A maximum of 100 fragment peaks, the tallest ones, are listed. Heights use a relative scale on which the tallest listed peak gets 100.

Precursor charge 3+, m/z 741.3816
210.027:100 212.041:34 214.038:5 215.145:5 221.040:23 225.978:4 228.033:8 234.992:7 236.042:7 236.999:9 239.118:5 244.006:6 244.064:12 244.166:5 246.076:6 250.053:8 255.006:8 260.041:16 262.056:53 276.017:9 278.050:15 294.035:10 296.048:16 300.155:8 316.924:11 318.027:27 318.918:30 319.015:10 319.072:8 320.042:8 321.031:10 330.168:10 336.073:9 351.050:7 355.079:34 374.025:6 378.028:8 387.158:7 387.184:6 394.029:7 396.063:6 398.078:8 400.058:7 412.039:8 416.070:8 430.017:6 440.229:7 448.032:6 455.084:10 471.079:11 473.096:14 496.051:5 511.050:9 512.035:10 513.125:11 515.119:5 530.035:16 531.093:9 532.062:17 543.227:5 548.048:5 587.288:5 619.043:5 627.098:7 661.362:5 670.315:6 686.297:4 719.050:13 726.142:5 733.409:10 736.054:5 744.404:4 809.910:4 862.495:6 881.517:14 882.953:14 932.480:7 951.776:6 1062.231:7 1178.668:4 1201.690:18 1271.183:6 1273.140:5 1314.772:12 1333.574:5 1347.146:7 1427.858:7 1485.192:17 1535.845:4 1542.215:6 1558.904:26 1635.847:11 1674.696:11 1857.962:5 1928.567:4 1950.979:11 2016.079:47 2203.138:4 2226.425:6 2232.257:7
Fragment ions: [(244.166, "a3"), (440.229, "b4-H2O"), (587.288, "b5"), (670.315, "b6-H2O"), (733.409, "y7"), (882.953, "y16++"), (1635.847, "y15"), (1950.979, "y17")]
First choice: LGTWETDNKPFSIIDGLSTK
Certainty: tentative, 60%
Close rivals: none

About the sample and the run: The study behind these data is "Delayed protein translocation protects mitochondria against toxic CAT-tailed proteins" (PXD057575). organism=Saccharomyces cerevisiae. Experimental condition: material: cells; treatment: GFP-Trap pull-down of NS-mtGFP; medium: SLac-Ura with 0.5% galactose; time: 20 h growth; extract: on-bead tryptic digest. The protease used was trypsin. Spectra were acquired on impact II. Where isotope peaks gave a fragment's charge, it was converted to its singly charged m/z.